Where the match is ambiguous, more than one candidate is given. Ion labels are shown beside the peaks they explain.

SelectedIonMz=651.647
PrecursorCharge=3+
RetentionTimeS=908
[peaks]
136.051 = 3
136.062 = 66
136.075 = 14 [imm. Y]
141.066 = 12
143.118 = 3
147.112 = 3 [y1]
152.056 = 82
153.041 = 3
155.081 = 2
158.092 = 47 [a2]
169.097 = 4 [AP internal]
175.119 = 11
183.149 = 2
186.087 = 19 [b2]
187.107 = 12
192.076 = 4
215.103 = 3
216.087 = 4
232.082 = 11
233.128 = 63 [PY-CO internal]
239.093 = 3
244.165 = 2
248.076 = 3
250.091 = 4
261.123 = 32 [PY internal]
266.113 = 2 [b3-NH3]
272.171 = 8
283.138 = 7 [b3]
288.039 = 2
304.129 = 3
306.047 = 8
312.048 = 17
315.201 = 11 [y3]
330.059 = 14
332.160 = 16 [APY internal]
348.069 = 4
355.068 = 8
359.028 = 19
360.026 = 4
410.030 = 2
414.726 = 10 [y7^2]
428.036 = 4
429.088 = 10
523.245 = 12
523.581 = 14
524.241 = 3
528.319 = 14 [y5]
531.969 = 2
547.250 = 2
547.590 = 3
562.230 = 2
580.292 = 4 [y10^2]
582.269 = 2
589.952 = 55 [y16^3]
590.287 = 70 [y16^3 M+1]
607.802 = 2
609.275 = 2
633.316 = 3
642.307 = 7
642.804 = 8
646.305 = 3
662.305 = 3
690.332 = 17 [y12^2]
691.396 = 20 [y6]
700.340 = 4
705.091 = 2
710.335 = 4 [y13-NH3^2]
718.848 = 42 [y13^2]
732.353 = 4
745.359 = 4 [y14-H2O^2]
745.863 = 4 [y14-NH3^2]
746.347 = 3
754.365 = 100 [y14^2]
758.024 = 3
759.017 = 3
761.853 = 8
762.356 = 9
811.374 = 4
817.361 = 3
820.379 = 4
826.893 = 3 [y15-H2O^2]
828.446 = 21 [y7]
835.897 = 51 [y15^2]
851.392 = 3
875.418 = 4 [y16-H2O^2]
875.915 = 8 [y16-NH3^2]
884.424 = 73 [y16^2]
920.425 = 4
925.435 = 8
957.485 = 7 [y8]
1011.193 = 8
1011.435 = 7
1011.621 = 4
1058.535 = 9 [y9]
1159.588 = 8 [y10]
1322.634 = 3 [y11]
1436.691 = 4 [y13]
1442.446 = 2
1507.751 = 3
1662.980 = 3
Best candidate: NAPYAGGYTTEHYGRPAK
Match probability: 99%
PTMs: none; Calculated mass: 1951.9177 Da; Intensity explained: 61%; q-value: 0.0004; Protein match: N-formylglutamate deformylase (CCNA_00780, A0A0H3C4L3); Location: 242-259; Protein's organism: Caulobacter vibrioides; Order taken from the database: N1-A2, G14-R15, P16-A17

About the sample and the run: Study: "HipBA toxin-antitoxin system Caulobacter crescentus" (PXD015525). Organism(s): Caulobacter vibrioides NA1000. Protease for the digest: trypsin. The instrument was Q Exactive, and the fragmentation method was HCD.